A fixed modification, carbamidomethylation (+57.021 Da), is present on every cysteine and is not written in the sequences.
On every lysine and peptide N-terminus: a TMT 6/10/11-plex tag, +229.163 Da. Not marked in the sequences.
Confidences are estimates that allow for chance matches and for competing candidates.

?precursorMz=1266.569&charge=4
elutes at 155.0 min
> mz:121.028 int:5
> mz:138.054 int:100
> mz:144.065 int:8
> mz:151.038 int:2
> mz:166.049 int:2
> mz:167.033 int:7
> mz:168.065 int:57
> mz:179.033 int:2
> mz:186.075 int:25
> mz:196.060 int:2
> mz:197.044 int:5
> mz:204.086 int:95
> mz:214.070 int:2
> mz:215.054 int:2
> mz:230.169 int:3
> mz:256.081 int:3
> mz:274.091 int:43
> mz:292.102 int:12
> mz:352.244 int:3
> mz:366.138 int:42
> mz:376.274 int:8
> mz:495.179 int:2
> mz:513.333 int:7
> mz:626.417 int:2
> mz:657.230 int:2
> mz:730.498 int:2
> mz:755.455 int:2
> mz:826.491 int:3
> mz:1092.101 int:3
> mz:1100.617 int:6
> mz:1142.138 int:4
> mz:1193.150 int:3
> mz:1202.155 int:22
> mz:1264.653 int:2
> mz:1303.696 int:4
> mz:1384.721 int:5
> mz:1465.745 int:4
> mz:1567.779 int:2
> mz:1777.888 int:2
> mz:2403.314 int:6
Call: GLGFN(HexNAc5Hex6NeuAc3)LTELAEAEIHK picked at isotope +2 [0.90]
Molecular formula: C203[13C]8H340N30[15N]2O108 | Calculated monoisotopic mass: 5060.2306 Da | Intensity explained: 89% | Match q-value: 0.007 | From protein: Alpha-1-antiproteinase (SERPINA1, P34955) | Residues the ladder does not order: G1-E11
Annotation: 138.05 -> oxonium HexNAc fragment, 144.07 -> oxonium HexNAc fragment, 168.07 -> oxonium HexNAc-2H2O, 186.08 -> oxonium HexNAc-H2O, 204.09 -> oxonium HexNAc, 230.17 -> tag ion, 274.09 -> oxonium NeuAc-H2O, 292.10 -> oxonium NeuAc, 366.14 -> oxonium HexHexNAc, 376.27 -> y1, 513.33 -> y2, 626.42 -> y3, 657.23 -> oxonium HexHexNAcNeuAc, 755.46 -> y4, 826.49 -> y5, 1100.62 -> Y0(2+), 1202.16 -> Y1(2+), 1303.70 -> Y2(2+), 1384.72 -> Y3(2+), 1465.75 -> Y4(2+), 2403.31 -> Y1

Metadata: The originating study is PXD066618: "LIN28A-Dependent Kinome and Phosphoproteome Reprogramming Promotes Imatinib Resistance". In terms of species, the sample is from Homo sapiens. SP3 cleanup, LysC/trypsin digestion, TMT-11plex labelling with pervanadate-treated pTyr booster channel; SH2-superbinder pTyr enrichment then Ti4+-IMAC pSer/pThr enrichment; high-pH reversed-phase fractionation; nanoLC C18 on a Q Exactive Plus in DDA mode. The sample: material: cells; medium: IMDM with GlutaMAX and 10% fetal bovine serum; extract: pSer/pThr phosphopeptides (Ti4+-IMAC). Protein cleavage by trypsin. Instrument: Q Exactive Plus (fragmentation by HCD).